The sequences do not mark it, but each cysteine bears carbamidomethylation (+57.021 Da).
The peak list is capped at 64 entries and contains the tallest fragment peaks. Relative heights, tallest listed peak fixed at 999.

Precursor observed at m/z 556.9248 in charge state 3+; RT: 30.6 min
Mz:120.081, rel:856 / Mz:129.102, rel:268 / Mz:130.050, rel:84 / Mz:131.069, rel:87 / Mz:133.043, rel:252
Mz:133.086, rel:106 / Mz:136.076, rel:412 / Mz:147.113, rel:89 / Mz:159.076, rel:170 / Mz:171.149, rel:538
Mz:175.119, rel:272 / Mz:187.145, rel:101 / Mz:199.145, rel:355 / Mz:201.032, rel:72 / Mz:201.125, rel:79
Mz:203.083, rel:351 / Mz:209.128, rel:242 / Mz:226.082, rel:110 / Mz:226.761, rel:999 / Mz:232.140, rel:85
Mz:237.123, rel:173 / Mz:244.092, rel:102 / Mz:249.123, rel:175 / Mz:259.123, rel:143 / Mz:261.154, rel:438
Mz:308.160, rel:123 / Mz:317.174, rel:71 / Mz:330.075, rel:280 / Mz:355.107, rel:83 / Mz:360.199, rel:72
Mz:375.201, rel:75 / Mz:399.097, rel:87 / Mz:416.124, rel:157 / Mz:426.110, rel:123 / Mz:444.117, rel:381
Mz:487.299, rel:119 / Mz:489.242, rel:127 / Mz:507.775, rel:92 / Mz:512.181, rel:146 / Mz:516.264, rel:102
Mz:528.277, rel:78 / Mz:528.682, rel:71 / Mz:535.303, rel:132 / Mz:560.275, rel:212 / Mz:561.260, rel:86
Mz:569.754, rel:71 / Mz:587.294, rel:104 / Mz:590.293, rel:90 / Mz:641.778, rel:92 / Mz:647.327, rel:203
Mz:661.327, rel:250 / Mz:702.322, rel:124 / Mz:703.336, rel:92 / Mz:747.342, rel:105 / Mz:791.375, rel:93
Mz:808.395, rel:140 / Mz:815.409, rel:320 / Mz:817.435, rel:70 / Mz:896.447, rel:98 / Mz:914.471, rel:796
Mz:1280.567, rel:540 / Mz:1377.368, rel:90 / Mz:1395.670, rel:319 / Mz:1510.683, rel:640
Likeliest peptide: SADDTLESFGEWRR
Posterior probability: 0.45
Lower-ranked matches: none of these, 0.55
Measured neutral mass: 1667.753 Da
Marked peaks:
120.081: Imm-F
159.076: b2
175.119: y1
590.293: y9(2+)
747.342: y12-17(2+)
791.375: y13(2+)
1395.670: y11
1510.683: y12

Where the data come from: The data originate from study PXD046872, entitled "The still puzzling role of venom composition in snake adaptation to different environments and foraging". Conditions of this sample: material: venom (pooled per species); extract: in-solution tryptic digest (FASP); setting: wild-caught, Amazon rainforest. Proteins were subjected to digestion with trypsin. What were the spectra measured on? Orbitrap Exploris 480.